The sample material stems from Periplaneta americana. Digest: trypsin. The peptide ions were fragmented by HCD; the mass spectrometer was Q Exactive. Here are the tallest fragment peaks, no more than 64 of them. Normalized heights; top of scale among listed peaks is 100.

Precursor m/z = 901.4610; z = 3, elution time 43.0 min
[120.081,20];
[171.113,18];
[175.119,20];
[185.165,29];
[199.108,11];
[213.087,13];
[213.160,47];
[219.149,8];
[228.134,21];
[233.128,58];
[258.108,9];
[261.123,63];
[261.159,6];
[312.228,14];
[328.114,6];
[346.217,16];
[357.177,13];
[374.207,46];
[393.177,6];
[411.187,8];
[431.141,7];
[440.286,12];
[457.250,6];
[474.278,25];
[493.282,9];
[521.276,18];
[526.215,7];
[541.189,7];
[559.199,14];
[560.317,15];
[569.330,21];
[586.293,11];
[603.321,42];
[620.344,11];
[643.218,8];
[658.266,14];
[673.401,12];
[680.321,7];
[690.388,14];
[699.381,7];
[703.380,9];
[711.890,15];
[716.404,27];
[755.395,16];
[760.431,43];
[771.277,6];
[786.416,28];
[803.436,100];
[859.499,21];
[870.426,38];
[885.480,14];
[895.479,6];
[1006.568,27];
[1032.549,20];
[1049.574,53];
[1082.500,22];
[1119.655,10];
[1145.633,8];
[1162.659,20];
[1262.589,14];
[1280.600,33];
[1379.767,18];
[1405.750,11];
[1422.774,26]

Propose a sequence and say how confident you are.
VIVQEGEDPDPTPYLFVSLEQK[Carbamyl]R
Estimated confidence: good

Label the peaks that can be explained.
m/z 175.119: y1
m/z 346.217: y2
m/z 474.278: y3
m/z 603.321: y4
m/z 716.404: y5
m/z 803.436: y6
m/z 1049.574: y8
m/z 1162.659: y9
m/z 1422.774: y11
m/z 711.890: y11 2+
m/z 213.160: b2
m/z 312.228: b3
m/z 440.286: b4
m/z 569.330: b5
m/z 755.395: b7
m/z 870.426: b8
m/z 1082.500: b10
m/z 1280.600: b12
m/z 457.250: y3-NH3
m/z 586.293: y4-NH3
m/z 699.381: y5-NH3
m/z 786.416: y6-NH3
m/z 885.480: y7-NH3
m/z 1032.549: y8-NH3
m/z 1145.633: y9-NH3
m/z 1405.750: y11-NH3
m/z 703.380: y11-NH3 2+
m/z 1262.589: b12-H2O
m/z 185.165: a2
m/z 171.113: internal PT-CO
m/z 199.108: internal PT
m/z 213.087: internal DP
m/z 228.134: internal VQ
m/z 233.128: internal PY-CO
m/z 258.108: internal QE
m/z 261.123: internal PY
m/z 261.159: internal LF
m/z 328.114: internal DPD
m/z 357.177: internal VQE
m/z 374.207: internal PYL
m/z 411.187: internal PDPT
m/z 431.141: internal EGED
m/z 521.276: internal PYLF
m/z 620.344: internal PYLFV
m/z 120.081: imm(F)

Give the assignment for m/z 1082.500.
The annotation at m/z 1082.500 is b10, which stands for the first 10 residues (VIVQEGEDPD), charge 1+.

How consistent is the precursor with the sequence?
The deviation from the calculated m/z of 901.4606 is +0.5 ppm.